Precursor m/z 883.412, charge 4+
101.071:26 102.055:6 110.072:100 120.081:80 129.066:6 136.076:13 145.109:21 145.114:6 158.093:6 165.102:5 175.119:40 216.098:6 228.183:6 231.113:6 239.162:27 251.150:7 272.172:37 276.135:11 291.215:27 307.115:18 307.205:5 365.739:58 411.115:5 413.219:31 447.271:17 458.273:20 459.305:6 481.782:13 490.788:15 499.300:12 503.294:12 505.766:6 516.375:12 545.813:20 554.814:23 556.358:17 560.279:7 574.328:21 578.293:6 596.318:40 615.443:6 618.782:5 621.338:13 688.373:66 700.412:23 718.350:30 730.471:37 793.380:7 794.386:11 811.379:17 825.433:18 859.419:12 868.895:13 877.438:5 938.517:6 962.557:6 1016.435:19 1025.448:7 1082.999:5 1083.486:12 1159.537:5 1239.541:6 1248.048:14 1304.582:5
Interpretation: [+144.1021]-K[+144.1021]VVDYS[+79.9663]QFQESDDADEDYGRDSGPPAK[+144.1021]
Match confidence: uncertain
Alternative assignments: [+144.1021]-K[+144.1021]VVDYSQFQES[+79.9663]DDADEDYGRDSGPPAK[+144.1021] (uncertain)
Too few site-determining ions to place the modification firmly.
From protein: Nuclear ubiquitous casein and cyclin-dependent kinase substrate 1 (Nucks1, Q80XU3) | Precursor neutral mass: 3529.619 Da
Ion assignments, assuming the first:
291.215: y1
459.305: y3
556.358: y4
700.412: y6
596.318: y10^2
718.350: y12^2
811.379: y14^2
868.895: y15^2
516.375: b2
615.443: b3
730.471: b4
365.739: b4^2
447.271: b5^2
1025.448: y18-H2O^2
962.557: b6-H3PO4
481.782: b6-H3PO4^2
545.813: b7-H3PO4^2
101.071: immonium Q
102.055: immonium E
120.081: immonium F
136.076: immonium Y
145.109: intact tag

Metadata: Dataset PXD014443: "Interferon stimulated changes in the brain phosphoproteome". In terms of species, the sample is from Mus musculus. The sample: material: primary astrocytes; extract: singly phosphorylated peptides; fraction: 2. Digestion was done with trypsin. Instrument: Q Exactive.